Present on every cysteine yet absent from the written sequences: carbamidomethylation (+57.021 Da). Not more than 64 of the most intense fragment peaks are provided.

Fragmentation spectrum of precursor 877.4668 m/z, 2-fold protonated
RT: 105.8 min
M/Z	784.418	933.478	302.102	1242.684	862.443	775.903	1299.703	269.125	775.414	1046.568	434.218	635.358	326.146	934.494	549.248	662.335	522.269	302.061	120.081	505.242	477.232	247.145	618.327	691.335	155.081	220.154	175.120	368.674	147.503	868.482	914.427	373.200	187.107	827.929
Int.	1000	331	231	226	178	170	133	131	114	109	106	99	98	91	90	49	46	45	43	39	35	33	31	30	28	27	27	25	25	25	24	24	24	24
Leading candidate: VSPGNGPVIASLIDQMR
Match probability: 0.99
PTMs: none | Error: -0.1 ppm | Matched intensity: 79% | Bond coverage: 12 of 16 | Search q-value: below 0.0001 | Observed mass: 1752.919 Da | Residues the ladder does not order: P3-N5, P7-V8, Q15-M16
Fragment annotation: y15^2 784.42, y8 933.48, y11 1242.68, y7 862.44, y15-NH3^2 775.90, y12 1299.70, internal PGN 269.13, y6 775.41, y9 1046.57, y3 434.22, internal PGNG 326.15, y4 549.25, y5 662.34, internal PGNGPV 522.27, b8-NH3 691.34, internal PG 155.08, y1 175.12, b2 187.11, y16^2 827.93

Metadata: Recorded for this sample: organism: Liquorilactobacillus hordei; strain: TMW 1.1822; material: whole culture cells; treatment: none (single culture); time: 10 hour; medium: water kefir medium. The enzyme used for digestion was trypsin. The mass spectrometer used was Q Exactive HF, with HCD as the fragmentation method.